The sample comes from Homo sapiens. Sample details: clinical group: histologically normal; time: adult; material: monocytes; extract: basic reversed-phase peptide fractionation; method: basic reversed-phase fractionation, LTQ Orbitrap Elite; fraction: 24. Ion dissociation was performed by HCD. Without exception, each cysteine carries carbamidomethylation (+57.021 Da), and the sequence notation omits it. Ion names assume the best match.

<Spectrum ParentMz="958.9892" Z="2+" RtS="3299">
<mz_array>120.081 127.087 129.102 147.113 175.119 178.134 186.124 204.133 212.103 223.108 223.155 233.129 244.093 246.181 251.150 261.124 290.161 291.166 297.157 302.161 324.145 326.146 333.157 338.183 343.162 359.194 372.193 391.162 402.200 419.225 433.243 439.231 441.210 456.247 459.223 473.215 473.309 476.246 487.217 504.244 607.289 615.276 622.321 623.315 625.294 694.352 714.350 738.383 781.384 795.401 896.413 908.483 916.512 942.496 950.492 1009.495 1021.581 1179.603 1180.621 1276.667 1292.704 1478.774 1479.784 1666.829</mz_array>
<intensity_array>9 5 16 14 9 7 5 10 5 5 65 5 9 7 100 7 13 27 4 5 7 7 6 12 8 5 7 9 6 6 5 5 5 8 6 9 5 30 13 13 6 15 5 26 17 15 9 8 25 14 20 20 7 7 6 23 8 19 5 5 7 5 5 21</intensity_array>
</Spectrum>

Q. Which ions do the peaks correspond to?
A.
- y1, 147.113
- y2, 204.133
- y3, 291.166
- y4, 419.225
- y5, 476.246
- y6, 623.315
- y7, 694.352
- y8, 781.384
- y9, 896.413
- y10, 1009.495
- y12, 1179.603
- y17, 1666.829
- b2, 251.150
- b3, 338.183
- b4, 439.231
- b6, 625.294
- b7, 738.383
- b8, 795.401
- b9, 908.483
- y1-18, 129.102
- y2-18, 186.124
- y4-17, 402.200
- y5-17, 459.223
- b6-18, 607.289
- a2, 223.155
- int FGQ, 333.157
- int LSTG, 359.194
- imm(F), 120.081

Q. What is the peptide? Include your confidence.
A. HLSTGELGIIDSAFGQSGK - high, 99%